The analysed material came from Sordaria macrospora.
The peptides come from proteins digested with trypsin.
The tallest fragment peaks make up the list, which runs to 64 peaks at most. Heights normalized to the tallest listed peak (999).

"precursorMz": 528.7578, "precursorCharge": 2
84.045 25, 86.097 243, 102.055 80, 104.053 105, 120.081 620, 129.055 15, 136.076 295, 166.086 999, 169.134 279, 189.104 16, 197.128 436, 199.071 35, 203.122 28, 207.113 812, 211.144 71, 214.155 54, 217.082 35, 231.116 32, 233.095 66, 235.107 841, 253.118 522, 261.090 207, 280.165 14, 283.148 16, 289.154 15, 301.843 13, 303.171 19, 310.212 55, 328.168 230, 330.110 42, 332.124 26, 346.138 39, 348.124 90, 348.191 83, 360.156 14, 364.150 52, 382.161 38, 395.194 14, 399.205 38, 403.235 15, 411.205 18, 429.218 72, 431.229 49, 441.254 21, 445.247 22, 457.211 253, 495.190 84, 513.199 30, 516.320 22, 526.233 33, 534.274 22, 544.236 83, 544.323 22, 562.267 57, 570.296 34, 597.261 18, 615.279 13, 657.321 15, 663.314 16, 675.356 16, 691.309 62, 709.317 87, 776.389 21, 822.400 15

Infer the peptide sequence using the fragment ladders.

The precursor sits at m/z 528.7578 with charge 2+, so the neutral mass is 1055.501 Da.

y ladder, starting at 19.018 for water plus a proton, read from the C-terminus:
y1 166.086: +147.068 = F
y2 253.118: +87.032 = S
y3 382.161: +129.043 = E
y4 513.199: +131.038 = M
y6 709.317: +196.118 = possibly P + V (order not shown)
y7 822.400: +113.083 = L/I
From the final y ion to the full peptide (MH+): 234.11 = possibly A + Y, or F + S, or H + P (order not shown)

Take a proton (1.007) as the start and read the b series from the N-terminus:
b2 235.107: +234.100 = possibly A + Y, or F + S, or H + P (order not shown)
b3 348.191: +113.084 = L/I
b4 445.247: +97.056 = P
b5 544.323: +99.076 = V
b6 675.356: +131.033 = M
End of the b ladder to MH+ - H2O: 363.14 = residues not identified by this step

Partial sequence: [234.100 Da]LPVMESF. Each L may be isoleucine.

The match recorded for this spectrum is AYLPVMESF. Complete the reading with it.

The gap of 234.100 is AY, calculated 234.100.
The peptide's calculated mass is 1055.500 Da.

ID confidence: near certain
Interpreted peaks:
166.086,y1+
235.107,b2+
207.113,a2+
120.081,imm. F
253.118,y2+
197.128,PV internal
136.076,imm. Y
169.134,PV-CO internal
457.211,PVME internal
86.097,imm. L/I
328.168,PVM internal
261.090,ME internal
104.053,imm. M
348.124,MES internal
709.317,y6+
495.190,y4-H2O+
348.191,b3+
102.055,imm. E
211.144,LP internal
233.095,ME-CO internal
691.309,y6-H2O+
310.212,LPV internal
364.150,y3-H2O+
330.110,MES-H2O internal
382.161,y3+
217.082,ES internal
199.071,ES-H2O internal
231.116,VM internal
513.199,y4+
203.122,VM-CO internal
84.045,imm. E-H2O
544.323,b5+
445.247,b4+
516.320,a5+
441.254,LPVM internal
675.356,b6+
822.400,y7+
360.156,VME internal